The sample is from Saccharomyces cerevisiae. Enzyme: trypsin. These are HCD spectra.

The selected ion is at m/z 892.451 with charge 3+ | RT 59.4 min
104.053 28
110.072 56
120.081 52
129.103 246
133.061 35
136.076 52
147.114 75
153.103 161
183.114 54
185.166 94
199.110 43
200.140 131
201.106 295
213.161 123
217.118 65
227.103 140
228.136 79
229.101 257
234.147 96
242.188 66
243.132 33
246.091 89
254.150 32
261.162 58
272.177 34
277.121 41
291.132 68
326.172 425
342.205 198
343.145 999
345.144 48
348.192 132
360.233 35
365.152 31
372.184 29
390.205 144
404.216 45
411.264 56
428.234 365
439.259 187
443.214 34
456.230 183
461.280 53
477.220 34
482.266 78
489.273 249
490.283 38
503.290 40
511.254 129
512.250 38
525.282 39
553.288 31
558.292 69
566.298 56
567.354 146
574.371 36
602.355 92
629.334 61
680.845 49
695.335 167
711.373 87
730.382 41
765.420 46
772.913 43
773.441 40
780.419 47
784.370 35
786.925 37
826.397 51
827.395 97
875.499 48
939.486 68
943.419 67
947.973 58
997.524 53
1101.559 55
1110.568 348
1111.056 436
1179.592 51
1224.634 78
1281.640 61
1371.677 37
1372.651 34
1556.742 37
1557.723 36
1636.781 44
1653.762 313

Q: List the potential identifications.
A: PMNIPEVLKPGQDTTDLDSIYNSK
How sure: very strong, 99%
Lower-ranked matches: -

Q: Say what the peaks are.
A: 343.145 -> b(3), 326.172 -> PEV internal, 428.234 -> a(4), 1110.568 -> y(20)(2+), 1653.762 -> y(15), 201.106 -> a(2), 229.101 -> b(2), 129.103 -> y(1)-H2O, 342.205 -> EVL internal, 439.259 -> IPEV internal, 456.230 -> b(4), 567.354 -> PEVLK internal, 348.192 -> y(3), 511.254 -> y(4), 827.395 -> y(15)(2+), 234.147 -> y(2), 711.373 -> y(6), 147.114 -> y(1), 939.486 -> y(8), 217.118 -> y(2)-NH3, 947.973 -> y(17)(2+), 1101.559 -> y(20)-H2O(2+), 997.524 -> y(18)(2+), 136.076 -> immonium Y, 826.397 -> y(7), 345.144 -> QDT internal, 1556.742 -> y(14), 553.288 -> b(5), 104.053 -> immonium M

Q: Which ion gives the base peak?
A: The ion b(3) accounts for m/z 343.145: the first 3 residues (PMN), charge 1+.

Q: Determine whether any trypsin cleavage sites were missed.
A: Count: 0.